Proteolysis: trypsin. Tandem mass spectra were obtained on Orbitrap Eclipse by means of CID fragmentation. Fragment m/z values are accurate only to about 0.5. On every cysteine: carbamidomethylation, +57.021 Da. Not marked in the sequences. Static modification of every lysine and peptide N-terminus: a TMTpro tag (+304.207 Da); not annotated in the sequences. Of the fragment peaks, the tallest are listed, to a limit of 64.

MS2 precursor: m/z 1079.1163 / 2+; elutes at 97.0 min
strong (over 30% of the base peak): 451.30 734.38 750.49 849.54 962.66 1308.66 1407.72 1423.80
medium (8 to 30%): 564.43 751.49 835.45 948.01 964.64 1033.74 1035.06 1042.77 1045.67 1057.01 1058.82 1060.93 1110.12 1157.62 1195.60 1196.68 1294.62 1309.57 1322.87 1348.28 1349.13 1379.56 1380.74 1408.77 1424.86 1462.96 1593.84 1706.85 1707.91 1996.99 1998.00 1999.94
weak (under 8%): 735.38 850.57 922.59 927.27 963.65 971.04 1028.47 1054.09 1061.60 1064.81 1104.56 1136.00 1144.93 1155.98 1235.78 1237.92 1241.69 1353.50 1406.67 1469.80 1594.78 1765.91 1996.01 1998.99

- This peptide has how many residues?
  Peptide length = 14 residues.

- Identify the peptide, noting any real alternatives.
  SGGLDTSCILVWLK
Match probability: 0.99

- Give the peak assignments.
  b11 1407.72, y3 750.49, b10 1308.66, b5 734.38, y1 451.30, y9 1423.80, y4 849.54, y5 962.66, b9 1195.60, b12 1593.84, b11 13C 1408.77, b10 13C 1309.57, b13 1706.85, y2 564.43, y3 13C 751.49, b13 13C 1707.91, y9 13C 1424.86, y8 1322.87, b9 13C 1196.68, b6 835.45, y13 1765.91, y9-NH3 1406.67, y7 1235.78, y4 13C 850.57, b12 13C 1594.78, b7 922.59, b5 13C 735.38, y5 13C 963.65

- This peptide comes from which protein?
  Argininosuccinate synthase (ASS1, P00966), residues 12 to 25.

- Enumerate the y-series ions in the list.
  y1, y2, y3, y4, y5, y7, y8, y9 and y13.